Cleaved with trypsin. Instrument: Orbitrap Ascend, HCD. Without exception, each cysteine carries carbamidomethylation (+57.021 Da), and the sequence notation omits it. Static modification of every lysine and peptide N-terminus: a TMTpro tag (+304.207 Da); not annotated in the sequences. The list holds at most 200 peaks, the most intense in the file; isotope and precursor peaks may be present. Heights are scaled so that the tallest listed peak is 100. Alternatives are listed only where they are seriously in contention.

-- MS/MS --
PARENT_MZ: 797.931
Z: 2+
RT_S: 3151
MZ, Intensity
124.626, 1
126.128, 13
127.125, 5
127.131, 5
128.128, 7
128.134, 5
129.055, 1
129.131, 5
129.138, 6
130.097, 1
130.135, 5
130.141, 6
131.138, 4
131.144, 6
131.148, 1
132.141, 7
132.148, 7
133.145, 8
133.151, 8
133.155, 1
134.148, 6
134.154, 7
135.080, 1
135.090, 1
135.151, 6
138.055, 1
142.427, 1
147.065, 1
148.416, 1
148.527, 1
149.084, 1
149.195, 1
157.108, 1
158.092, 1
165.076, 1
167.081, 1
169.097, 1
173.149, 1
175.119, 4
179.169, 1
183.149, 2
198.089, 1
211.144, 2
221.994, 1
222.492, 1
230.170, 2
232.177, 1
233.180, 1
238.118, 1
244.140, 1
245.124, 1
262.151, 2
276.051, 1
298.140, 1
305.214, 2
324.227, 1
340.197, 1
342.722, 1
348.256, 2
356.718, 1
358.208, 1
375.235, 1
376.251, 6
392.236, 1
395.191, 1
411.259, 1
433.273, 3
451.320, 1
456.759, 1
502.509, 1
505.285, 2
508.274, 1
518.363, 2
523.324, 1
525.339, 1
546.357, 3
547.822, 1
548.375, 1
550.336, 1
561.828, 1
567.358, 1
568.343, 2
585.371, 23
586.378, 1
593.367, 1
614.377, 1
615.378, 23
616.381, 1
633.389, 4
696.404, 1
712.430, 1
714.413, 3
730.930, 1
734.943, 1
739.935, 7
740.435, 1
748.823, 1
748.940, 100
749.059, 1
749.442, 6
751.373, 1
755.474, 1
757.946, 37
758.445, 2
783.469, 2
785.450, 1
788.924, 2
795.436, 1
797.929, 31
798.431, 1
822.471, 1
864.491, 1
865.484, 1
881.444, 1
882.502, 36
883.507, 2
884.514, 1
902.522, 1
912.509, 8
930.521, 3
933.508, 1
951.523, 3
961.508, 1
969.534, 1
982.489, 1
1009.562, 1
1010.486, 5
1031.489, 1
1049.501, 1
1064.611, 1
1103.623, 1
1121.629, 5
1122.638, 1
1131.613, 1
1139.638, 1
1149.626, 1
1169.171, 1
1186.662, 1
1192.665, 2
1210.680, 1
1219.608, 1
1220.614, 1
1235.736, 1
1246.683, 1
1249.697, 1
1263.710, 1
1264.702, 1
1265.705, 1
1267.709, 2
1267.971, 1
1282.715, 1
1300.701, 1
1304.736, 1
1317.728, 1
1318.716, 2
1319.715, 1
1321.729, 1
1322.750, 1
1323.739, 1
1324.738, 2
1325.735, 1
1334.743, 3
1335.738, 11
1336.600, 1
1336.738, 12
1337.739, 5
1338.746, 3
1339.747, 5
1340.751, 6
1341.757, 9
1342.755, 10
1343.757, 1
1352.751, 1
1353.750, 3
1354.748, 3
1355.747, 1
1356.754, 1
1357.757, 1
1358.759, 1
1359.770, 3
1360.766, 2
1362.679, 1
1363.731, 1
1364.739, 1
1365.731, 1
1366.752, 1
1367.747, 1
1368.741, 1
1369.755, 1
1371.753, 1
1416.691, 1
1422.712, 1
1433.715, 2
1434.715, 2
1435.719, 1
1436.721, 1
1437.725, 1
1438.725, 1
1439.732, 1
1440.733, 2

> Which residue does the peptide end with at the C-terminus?
R, that is, arginine.

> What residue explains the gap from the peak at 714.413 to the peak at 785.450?
Measured gap 71.037 versus residue mass 71.037: a match to alanine (A).

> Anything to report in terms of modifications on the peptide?
Yes, the following: phosphorylation on S4.

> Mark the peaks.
{"175.119": "y1 +R", "262.151": "y2 +S", "375.235": "y3 +L", "585.371": "y5 +PL", "714.413": "y6 +E", "785.450": "y7 +A", "882.502": "y8 +P", "1049.501": "y9 +S[+79.9663]", "1219.608": "y11 +GL", "376.251": "b1 +A", "433.273": "b2 +G", "546.357": "b3 +L", "881.444": "b6 +S[+79.9663]PA", "1010.486": "b7 +E", "157.108": "y1-18", "158.092": "y1-17", "244.140": "y2-18", "245.124": "y2-17", "358.208": "y3-17", "567.358": "y5-18", "568.343": "y5-17", "696.404": "y6-18", "864.491": "y8-18", "865.484": "y8-17", "951.523": "y9-98", "1031.489": "y9-18", "1064.611": "y10-98", "1121.629": "y11-98", "615.378": "b4-98", "712.430": "b5-98", "783.469": "b6-98", "912.509": "b7-98", "1009.562": "b8-98", "1235.736": "b10-98", "1322.750": "b11-98", "348.256": "a1", "518.363": "a3", "982.489": "a7", "748.940": "p-98^2+", "788.924": "p-18^2+", "797.929": "p^2+", "169.097": "internal PA", "183.149": "internal PL-28", "211.144": "internal PL", "298.140": "internal PAE", "324.227": "internal PLL", "395.191": "internal PAEP", "411.259": "internal PLLS", "508.274": "internal PAEPL", "305.214": "cleaved tag", "126.128": "reporter", "127.125": "reporter", "127.131": "reporter", "128.128": "reporter", "128.134": "reporter", "129.131": "reporter", "129.138": "reporter", "130.135": "reporter", "130.141": "reporter", "131.138": "reporter", "131.144": "reporter", "131.148": "reporter", "132.141": "reporter", "132.148": "reporter", "133.145": "reporter", "133.151": "reporter", "133.155": "reporter", "134.148": "reporter", "134.154": "reporter", "135.151": "reporter", "586.378": "y5 iso1", "616.381": "b4-98 iso1", "749.442": "p-98^2+ iso1", "798.431": "p^2+ iso1", "883.507": "y8 iso1", "884.514": "y8 iso2", "1122.638": "y11-98 iso1", "1220.614": "y11 iso1"}

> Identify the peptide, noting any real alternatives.
1) AGLS[+79.9663]PAEPLLSR, probability 0.99

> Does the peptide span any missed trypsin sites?
Zero missed sites.

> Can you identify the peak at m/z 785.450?
m/z 785.450 corresponds to y7, i.e. the last 7 residues (AEPLLSR), charge 1+.

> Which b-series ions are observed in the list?
b1, b2, b3, b6 and b7.

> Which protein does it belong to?
Mediator of RNA polymerase II transcription subunit 26 (MED26, O95402), residues 358 to 369.